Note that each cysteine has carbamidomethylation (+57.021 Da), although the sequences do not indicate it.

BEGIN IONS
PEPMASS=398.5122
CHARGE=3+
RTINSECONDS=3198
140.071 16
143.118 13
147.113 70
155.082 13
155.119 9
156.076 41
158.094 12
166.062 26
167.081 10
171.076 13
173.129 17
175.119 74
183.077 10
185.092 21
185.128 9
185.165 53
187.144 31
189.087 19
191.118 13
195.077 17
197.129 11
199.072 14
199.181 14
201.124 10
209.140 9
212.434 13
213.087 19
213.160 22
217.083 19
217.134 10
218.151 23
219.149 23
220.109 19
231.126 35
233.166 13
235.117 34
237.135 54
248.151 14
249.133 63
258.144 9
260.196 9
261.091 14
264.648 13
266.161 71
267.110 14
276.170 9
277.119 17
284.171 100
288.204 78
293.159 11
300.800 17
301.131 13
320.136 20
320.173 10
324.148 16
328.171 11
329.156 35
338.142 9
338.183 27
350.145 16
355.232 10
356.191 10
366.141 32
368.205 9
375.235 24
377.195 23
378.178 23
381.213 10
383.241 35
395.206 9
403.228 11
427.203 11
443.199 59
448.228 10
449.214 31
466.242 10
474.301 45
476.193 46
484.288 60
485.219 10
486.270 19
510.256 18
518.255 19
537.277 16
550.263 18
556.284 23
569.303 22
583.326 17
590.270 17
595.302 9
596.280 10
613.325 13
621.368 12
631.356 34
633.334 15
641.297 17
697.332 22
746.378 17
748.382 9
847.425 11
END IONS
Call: DPHYYDDIR, probability 90%
Formula: C53H72N14O18 | Matched intensity: 12% | Taxon: Rattus norvegicus | Residues whose order the peaks leave open: D1-P2
Identified fragments: 175.119 (y1), 288.204 (y2), 403.228 (y3), 518.255 (y4), 213.087 (b2), 350.145 (b3), 158.094 (y1-NH3), 195.077 (b2-H2O), 185.092 (a2)
Apparently also in the isolation window: KHEAFETDFTVHK/4 at m/z 397.95, with 147.113 (y1), 266.161 (b2), 284.171 (y2), 383.241 (y3), 395.206 (b3), 466.242 (b4), 484.288 (y4), 631.356 (y5), 746.378 (y6), 847.425 (y7)

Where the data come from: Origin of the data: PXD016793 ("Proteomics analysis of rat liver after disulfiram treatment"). This sample is of Rattus norvegicus origin. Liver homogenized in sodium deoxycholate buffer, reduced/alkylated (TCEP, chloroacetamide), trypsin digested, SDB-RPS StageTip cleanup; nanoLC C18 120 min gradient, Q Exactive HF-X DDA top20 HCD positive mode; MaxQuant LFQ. Sample details: strain: Sprague-Dawley; material: liver; treatment: disulfiram; dose: 100 mg/kg body weight; medium: standard diet; time: 12 weeks. Protein digestion was performed with trypsin. Fragmentation: HCD.